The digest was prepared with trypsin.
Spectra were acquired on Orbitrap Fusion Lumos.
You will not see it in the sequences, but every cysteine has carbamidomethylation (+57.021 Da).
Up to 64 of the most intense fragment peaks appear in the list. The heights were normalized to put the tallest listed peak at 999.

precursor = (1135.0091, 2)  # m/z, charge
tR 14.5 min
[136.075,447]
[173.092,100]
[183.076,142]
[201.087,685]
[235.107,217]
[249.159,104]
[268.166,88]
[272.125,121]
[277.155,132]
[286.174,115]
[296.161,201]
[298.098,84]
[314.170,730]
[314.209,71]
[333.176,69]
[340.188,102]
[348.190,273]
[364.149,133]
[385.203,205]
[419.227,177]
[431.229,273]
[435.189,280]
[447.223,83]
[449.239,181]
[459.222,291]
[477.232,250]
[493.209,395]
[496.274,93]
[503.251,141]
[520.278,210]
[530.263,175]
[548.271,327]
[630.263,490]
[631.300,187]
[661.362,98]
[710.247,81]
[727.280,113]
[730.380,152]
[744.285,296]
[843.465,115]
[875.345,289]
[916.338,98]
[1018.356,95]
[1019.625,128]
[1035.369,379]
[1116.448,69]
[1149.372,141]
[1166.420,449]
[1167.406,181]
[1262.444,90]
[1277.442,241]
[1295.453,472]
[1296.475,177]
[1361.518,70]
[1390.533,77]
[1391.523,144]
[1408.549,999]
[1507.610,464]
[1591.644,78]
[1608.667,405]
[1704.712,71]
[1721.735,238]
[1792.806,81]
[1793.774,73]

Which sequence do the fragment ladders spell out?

Since the precursor at m/z 1135.0091 has charge 2+, its neutral mass is 2268.004 Da.

The y ladder begins at 19.018 (water plus a proton) and is read from the C-terminus:
y ion 333.176: +314.158 = a mass that would fit K + W
y ion 493.209: +160.033 = C(+57.02)
y ion 630.263: +137.054 = H
y ion 875.345: +245.082 = a mass that would fit M + N
y ion 1035.369: +160.024 = C(+57.02)
y ion 1166.420: +131.051 = M
y ion 1295.453: +129.033 = E
y ion 1408.549: +113.096 = L/I
y ion 1507.610: +99.061 = V
y ion 1608.667: +101.057 = T
y ion 1721.735: +113.068 = L/I
Remaining mass between the last y ion and MH+: 547.28 = residues left unassigned

b-ion ladder, read starting at the N-terminus, from a single proton (1.007):
b2 201.087: +200.080 = a mass that would fit A + E
b3 314.170: +113.083 = L/I
b4 477.232: +163.062 = Y
b5 548.271: +71.039 = A
b6 661.362: +113.091 = L/I

Reading, N- to C-terminus: <200.080>LYALTVLEMC<245.082>HC<314.158> (unresolved stretches are given as masses). Each L may be isoleucine.

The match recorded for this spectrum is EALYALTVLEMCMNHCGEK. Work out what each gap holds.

200.080 = EA (calculated 200.080)
245.082 = MN (calculated 245.083)
314.158 = GEK (calculated 314.159)
The peptide's calculated mass is 2268.005 Da.

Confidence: very strong
Fragment ions: 136.075 is immonium Y, 173.092 is a2, 183.076 is b2-18, 201.087 is b2, 235.107 is internal-YA, 249.159 is internal-LY-28, 277.155 is internal-LY, 286.174 is a3, 296.161 is b3-18, 298.098 is internal-HC, 314.170 is b3, 314.209 is internal-LTV, 333.176 is y3, 348.190 is internal-ALY, 419.227 is internal-ALYA, 449.239 is a4, 459.222 is b4-18, 477.232 is b4, 493.209 is y4, 520.278 is a5, 530.263 is b5-18, 548.271 is b5, 630.263 is y5, 661.362 is b6, 727.280 is y6-17, 843.465 is b8-18, 875.345 is y7, 1018.356 is y8-17, 1035.369 is y8, 1149.372 is y9-17, 1166.420 is y9, 1277.442 is y10-18, 1295.453 is y10, 1390.533 is y11-18, 1391.523 is y11-17, 1408.549 is y11, 1507.610 is y12, 1591.644 is y13-17, 1608.667 is y13, 1704.712 is y14-17, 1721.735 is y14, 1792.806 is y15